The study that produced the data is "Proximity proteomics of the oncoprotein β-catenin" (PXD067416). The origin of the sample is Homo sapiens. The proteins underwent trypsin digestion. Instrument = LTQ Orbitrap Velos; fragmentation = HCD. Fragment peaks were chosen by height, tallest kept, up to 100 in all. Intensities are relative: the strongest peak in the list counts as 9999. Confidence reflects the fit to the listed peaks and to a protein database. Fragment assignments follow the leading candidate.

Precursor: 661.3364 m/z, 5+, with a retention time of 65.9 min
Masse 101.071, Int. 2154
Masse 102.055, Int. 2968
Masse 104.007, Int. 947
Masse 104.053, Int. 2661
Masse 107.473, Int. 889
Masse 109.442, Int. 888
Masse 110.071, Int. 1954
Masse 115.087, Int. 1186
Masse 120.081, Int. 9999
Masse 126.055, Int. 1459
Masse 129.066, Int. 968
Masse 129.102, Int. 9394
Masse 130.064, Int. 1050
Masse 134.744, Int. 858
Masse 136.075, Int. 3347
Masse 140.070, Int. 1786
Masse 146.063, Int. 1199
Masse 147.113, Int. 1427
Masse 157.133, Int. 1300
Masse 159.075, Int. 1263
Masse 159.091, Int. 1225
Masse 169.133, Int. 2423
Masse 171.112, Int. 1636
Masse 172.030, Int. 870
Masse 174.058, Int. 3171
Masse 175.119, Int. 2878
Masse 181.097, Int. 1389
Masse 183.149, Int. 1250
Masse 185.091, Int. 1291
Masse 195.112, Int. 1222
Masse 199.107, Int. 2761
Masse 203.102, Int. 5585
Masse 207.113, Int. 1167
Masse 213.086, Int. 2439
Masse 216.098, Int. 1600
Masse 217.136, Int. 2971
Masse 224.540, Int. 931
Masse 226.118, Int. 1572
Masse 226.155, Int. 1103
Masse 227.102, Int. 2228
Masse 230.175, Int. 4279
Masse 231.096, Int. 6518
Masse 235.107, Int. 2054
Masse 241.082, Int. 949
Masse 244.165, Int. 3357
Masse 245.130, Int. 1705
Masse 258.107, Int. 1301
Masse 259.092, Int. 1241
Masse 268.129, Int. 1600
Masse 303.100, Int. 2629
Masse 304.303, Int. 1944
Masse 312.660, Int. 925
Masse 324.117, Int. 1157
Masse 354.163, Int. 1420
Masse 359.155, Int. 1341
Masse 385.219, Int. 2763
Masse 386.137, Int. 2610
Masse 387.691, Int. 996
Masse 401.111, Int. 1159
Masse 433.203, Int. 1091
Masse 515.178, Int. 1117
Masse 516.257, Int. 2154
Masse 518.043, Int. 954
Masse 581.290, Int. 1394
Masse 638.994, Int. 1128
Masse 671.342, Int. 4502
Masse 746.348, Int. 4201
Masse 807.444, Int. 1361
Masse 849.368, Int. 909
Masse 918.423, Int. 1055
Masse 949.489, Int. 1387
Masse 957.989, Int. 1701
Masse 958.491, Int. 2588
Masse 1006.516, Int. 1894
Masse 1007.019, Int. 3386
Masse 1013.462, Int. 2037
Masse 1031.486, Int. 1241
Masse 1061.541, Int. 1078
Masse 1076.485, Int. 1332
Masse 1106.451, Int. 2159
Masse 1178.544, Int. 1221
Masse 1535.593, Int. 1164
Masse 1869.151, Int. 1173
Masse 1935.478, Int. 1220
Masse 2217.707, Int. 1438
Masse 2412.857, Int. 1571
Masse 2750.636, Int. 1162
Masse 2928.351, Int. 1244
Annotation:
175.119	y1
949.489	y7
581.290	y9(2+)
957.989	y16(2+)
638.994	y16(3+)
1006.516	y17(2+)
671.342	y17(3+)
231.096	b2
746.348	b7
1031.486	b10
1178.544	b11
213.086	b2-H2O
1013.462	b10-H2O
203.102	a2
226.118	internal GAP
385.219	internal KQGA
433.203	internal PTSF
101.071	immonium Q
102.055	immonium E
104.053	immonium M
120.081	immonium F
958.491	y16(2+) M+1
1007.019	y17(2+) M+1
Call: TEMKQGAPTSFLPPEASQLKPDRQQFQSR
Estimated confidence: fairly confident
Formula: C143H228N42O46S
Calculated mass: 3301.6514 Da
Share of listed intensity explained: 38%
Backbone bonds with an ion: 9 of 28
Source protein: Heterogeneous nuclear ribonucleoprotein U-like protein 1 (HNRNPUL1, Q9BUJ2)
Protein positions: 143-171
Observed mass: 3301.646 Da
Residues the ladder does not order: T1-E2, M3-A7, P8-S10, P14-K20, P21-D22, R23-S28